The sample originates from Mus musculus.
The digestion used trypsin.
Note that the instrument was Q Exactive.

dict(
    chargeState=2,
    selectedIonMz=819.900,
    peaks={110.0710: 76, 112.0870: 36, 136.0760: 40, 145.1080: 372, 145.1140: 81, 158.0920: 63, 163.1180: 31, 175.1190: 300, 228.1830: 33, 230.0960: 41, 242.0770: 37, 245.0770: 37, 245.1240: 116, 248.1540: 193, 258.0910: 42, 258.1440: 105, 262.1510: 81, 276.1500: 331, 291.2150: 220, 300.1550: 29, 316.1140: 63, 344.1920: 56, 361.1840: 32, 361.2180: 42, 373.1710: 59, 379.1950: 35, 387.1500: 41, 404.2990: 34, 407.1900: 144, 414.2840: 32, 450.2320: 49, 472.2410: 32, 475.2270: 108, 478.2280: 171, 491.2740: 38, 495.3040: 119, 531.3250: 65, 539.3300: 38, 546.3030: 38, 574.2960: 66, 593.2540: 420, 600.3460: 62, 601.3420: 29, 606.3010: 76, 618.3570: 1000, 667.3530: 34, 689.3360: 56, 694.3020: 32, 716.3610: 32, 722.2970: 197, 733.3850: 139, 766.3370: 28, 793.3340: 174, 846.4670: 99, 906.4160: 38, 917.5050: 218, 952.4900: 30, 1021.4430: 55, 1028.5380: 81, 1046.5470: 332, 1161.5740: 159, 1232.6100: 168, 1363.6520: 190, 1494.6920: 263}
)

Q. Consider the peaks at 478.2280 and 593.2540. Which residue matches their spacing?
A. Difference 115.0260, in line with aspartate (D) (residue mass 115.0269).

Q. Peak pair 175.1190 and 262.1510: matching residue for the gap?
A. The separation is 87.0320, consistent with serine (S) at residue mass 87.0320.

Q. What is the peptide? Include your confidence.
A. [iTRAQ4plex]-MMADEALDSGLVSR
Probability correct: 0.99

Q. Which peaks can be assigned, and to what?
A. 175.1190 = y1; 262.1510 = y2; 361.2180 = y3; 531.3250 = y5; 618.3570 = y6; 733.3850 = y7; 846.4670 = y8; 917.5050 = y9; 1046.5470 = y10; 1161.5740 = y11; 1232.6100 = y12; 1363.6520 = y13; 276.1500 = b1; 407.1900 = b2; 478.2280 = b3; 593.2540 = b4; 722.2970 = b5; 793.3340 = b6; 906.4160 = b7; 1021.4430 = b8; 158.0920 = y1-NH3; 245.1240 = y2-NH3; 344.1920 = y3-NH3; 600.3460 = y6-H2O; 716.3610 = y7-NH3; 1028.5380 = y10-H2O; 248.1540 = a1; 379.1950 = a2; 450.2320 = a3; 694.3020 = a5; 245.0770 = internal DE; 258.1440 = internal SGL; 300.1550 = internal ALD; 316.1140 = internal ADE; 373.1710 = internal LDSG; 387.1500 = internal ADEA; 112.0870 = imm. R-NH3; 145.1080 = intact tag

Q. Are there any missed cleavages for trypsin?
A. Missed sites: 0.

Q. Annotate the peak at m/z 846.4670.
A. The m/z 846.4670 peak is y8, meaning the last 8 residues (LDSGLVSR), charge 1+.